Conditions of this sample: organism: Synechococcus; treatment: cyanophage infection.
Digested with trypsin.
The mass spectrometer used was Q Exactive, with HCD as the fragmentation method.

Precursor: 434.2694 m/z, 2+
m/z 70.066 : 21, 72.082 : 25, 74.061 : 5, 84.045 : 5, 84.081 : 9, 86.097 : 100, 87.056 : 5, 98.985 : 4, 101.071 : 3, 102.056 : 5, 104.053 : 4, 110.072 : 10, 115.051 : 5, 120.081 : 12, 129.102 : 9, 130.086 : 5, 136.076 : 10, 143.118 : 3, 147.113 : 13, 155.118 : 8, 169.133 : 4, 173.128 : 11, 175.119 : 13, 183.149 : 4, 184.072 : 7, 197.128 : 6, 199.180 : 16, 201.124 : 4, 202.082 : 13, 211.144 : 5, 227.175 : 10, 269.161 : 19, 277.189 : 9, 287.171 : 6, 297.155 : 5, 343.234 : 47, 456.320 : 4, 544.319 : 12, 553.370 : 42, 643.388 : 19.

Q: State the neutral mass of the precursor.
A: 866.524 Da [(m/z − 1.00728) × 2].

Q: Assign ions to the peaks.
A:
- imm. P, 70.066
- imm. V, 72.082
- imm. K-17, 84.081
- imm. L/I, 86.097
- a2, 87.056
- b2, 115.051
- y1-18, 129.102
- y1-17, 130.086
- y1, 147.113
- PV-28 internal, 169.133
- SL-28 internal, 173.128
- LP-28 internal, 183.149
- b3-18, 184.072
- PV internal, 197.128
- SL internal, 201.124
- b3, 202.082
- LP internal, 211.144
- y5(2+), 277.189
- b4-18, 297.155
- y3, 343.234
- y4, 456.320
- y5, 553.370

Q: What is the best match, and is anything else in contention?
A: GGSLPLPVK, very strong

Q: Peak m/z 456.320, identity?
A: That's y4 at m/z 456.320, in other words the last 4 residues (LPVK), charge 1+.